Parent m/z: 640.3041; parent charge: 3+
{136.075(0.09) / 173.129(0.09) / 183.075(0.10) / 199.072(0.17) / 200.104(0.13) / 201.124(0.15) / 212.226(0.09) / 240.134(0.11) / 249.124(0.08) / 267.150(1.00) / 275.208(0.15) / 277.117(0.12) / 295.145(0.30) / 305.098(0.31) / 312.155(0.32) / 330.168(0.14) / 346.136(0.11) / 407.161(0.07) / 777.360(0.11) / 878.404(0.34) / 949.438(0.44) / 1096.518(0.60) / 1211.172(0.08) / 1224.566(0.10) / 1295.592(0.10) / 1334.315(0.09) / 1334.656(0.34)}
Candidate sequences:
- FFESLAQFATDEEEKK (prob. 90%)
Modified residues: none
Formula: C87H127N19O30
Share of listed intensity explained: 65%
Backbone bonds with an ion: 9 of 15
Source protein: assimilatory sulfite reductase (NADPH) (SMACR_00661, A0A8S8ZWQ2)
Species: Sordaria macrospora
What each peak is:
  267.150 y4 2+
  1096.518 y9
  949.438 y8
  878.404 y7
  295.145 b2
  201.124 int(SL)
  275.208 y2
  200.104 int(AQ)
  277.117 int(FE)
  777.360 y6
  1224.566 y10
  1295.592 y11
  173.129 int(SL-CO)
  249.124 int(FE-CO)

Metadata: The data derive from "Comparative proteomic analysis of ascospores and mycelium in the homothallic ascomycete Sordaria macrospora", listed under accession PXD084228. Sample origin: Sordaria macrospora. Experimental condition: genotype: wild type; medium: SWG medium. Protein cleavage by trypsin. Run on Q Exactive HF, fragmented with HCD.